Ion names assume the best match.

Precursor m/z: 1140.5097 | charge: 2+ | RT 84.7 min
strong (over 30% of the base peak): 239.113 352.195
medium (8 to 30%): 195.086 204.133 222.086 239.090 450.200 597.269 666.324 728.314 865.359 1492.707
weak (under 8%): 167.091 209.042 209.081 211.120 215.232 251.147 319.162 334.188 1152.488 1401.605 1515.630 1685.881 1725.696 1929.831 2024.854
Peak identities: 204.133 y2+; 211.120 a2+; 239.113 b2+; 251.147 internal HI; 319.162 y3+; 334.188 b3-H2O+; 352.195 b3+; 450.200 y4+; 597.269 y5+; 666.324 b6+; 728.314 y6+; 865.359 y7+; 1152.488 y9+; 1515.630 y12+; 2024.854 y17-NH3+
Match: THIGQEVDFTWTHMFMDGK
Conf.: 99%
Molecular formula: C102H146N26O30S2
Calculated monoisotopic mass: 2279.0140 Da
Precursor error: -4.0 ppm
Explained intensity: 70%
Cleavages seen: 11 of 18
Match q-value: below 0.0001
Species: Nitrospira moscoviensis
Neutral mass: 2279.005 Da

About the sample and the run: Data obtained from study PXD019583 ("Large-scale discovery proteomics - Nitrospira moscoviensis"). The sample is from Nitrospira moscoviensis. Recorded for this sample: run type: fraction series; strain: M-1; genome: NZ_CP011801.1; material: cells; medium: NOB mineral salts medium with nitrite; setting: membrane bioreactor, steady state; extract: soluble protein fraction, high pH reversed-phase fractionated; fraction: high pH fraction 8. Protease: trypsin. For these measurements the instrument was Q Exactive.